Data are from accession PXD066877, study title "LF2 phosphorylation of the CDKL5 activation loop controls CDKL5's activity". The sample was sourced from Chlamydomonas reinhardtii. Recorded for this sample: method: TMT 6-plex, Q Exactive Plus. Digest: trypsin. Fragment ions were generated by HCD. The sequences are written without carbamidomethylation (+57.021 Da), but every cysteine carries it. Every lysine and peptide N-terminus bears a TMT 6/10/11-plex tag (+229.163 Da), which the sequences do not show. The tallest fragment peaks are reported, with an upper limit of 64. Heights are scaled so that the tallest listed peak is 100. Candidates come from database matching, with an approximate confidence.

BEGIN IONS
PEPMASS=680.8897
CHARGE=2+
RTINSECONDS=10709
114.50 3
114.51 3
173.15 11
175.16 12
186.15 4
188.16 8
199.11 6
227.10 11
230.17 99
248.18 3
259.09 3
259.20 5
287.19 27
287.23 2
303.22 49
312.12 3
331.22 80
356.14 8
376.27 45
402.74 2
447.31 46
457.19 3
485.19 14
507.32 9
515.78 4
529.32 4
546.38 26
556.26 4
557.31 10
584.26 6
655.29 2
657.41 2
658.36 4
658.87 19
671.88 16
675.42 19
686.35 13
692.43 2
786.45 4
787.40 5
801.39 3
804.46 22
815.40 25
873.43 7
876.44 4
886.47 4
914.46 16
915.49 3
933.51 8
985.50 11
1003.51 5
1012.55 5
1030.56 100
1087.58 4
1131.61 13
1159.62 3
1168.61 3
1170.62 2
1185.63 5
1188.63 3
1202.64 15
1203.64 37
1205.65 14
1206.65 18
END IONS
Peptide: TPEEEVAK [confident, 99%]
PTMs: only the fixed ones; Molecular formula: C54[13C]8H103N11[15N]2O20; Theoretical neutral mass: 1359.7651 Da; Intensity explained: 73%; Bond coverage: 7 of 7; From protein: Phototropin (PHOT, Q8LPD9); Species: Chlamydomonas reinhardtii; Precursor neutral mass: 1359.765 Da; Stretches of unproven order: none
Fragment annotation: internal PE-CO = 199.11, internal PE = 227.10, cleaved tag = 230.17, internal EE = 259.09, a1 = 303.22, b1 = 331.22, internal PEE = 356.14, y1 = 376.27, y5 2+ = 402.74, y2 = 447.31, internal PEEE = 485.19, y7 2+ = 515.78, a3 = 529.32, y3 = 546.38, b3 = 557.31, internal PEEEV = 584.26, internal PEEEVA = 655.29, y4-H2O = 657.41, a4 = 658.36, prec-H2O 2+ = 671.88, y4 = 675.42, b4 = 686.35, y5-H2O = 786.45, a5 = 787.40, y5 = 804.46, b5 = 815.40, a6 = 886.47, b6 = 914.46, y6-H2O = 915.49, y6 = 933.51, b7 = 985.50, y7-H2O = 1012.55, y7 = 1030.56